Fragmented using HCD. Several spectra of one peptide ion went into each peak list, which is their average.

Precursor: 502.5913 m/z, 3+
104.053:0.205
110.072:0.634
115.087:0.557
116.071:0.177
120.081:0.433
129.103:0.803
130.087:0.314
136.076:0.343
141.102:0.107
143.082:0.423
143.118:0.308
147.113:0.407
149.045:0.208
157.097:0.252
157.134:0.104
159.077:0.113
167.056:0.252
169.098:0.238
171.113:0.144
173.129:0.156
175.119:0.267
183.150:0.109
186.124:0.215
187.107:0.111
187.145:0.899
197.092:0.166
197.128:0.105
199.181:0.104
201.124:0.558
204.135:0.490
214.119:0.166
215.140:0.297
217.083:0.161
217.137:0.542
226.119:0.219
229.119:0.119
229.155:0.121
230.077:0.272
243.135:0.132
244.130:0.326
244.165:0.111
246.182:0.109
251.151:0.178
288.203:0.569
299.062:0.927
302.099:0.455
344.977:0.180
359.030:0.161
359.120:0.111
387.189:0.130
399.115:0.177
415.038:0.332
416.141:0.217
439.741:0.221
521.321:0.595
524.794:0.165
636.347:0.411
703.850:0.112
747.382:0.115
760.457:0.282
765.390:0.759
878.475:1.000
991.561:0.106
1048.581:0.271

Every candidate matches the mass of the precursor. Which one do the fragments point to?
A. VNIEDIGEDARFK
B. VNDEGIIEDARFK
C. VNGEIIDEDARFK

B (VNDEGIIEDARFK). b and y ions matched in the spectrum: 6 for A, 11 for B and 6 for C.

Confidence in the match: 0.99
What each peak is: y1 +K (147.11), y4 +ARF (521.32), y5 +D (636.35), y6 +E (765.39), y7 +I (878.48), y7++ (439.74), y8 +I (991.56), y9 +G (1048.58), y9++ (524.79), y12++ +NDE (703.85), b2 +VN (214.12), y1-H2O (129.10), y1-NH3 (130.09), y6-H2O (747.38), b2-NH3 (197.09), a2 (186.12), int. DEG (302.10), int. NDE (359.12), int. NDEG (416.14), immonium F (120.08)